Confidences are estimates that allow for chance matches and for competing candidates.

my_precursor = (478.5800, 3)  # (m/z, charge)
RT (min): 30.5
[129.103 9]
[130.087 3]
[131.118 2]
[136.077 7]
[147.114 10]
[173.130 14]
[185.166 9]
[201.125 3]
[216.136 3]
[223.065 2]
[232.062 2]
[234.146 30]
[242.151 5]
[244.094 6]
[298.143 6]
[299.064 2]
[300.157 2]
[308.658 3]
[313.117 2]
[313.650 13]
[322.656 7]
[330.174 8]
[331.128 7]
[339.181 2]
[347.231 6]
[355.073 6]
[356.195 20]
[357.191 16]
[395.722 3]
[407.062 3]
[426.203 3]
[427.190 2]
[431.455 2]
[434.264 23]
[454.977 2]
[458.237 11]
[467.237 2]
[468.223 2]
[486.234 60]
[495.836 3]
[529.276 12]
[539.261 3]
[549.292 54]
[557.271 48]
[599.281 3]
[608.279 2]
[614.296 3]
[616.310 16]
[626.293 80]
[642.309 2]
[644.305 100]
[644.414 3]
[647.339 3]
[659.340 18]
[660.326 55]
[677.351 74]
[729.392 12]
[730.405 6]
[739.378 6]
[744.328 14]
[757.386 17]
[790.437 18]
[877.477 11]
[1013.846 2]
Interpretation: RAEEASLQDSLSK
Confidence: 90%
Close rivals: none in contention
Modified residues: none; Chemical formula: C58H100N18O24; Calculated monoisotopic mass: 1432.7158 Da; Mass error: +1.7 ppm; Matched intensity: 85%; Cleavages seen: 10 of 12; Observed mass: 1432.718 Da
Peak annotations:
129.103 y1-18
130.087 y1-17
147.114 y1
173.130 int(SL-28)
201.125 int(SL)
216.136 y2-18
234.146 y2
242.151 int(LQ)
244.094 int(QD)
313.117 int(QDS-18)
313.650 b6-18^2+
322.656 b6^2+
330.174 y6-18^2+
331.128 int(QDS)
339.181 y6^2+
347.231 y3
357.191 b3
395.722 y7^2+
434.264 y4
458.237 a4
468.223 b4-18
486.234 b4
529.276 a5
539.261 b5-18
549.292 y5
557.271 b5
616.310 a6
626.293 b6-18
644.305 b6
659.340 y6-18
660.326 y6-17
677.351 y6
729.392 a7
739.378 b7-18
757.386 b7
790.437 y7

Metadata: Organism(s): Homo sapiens. Precursor fragmentation: HCD.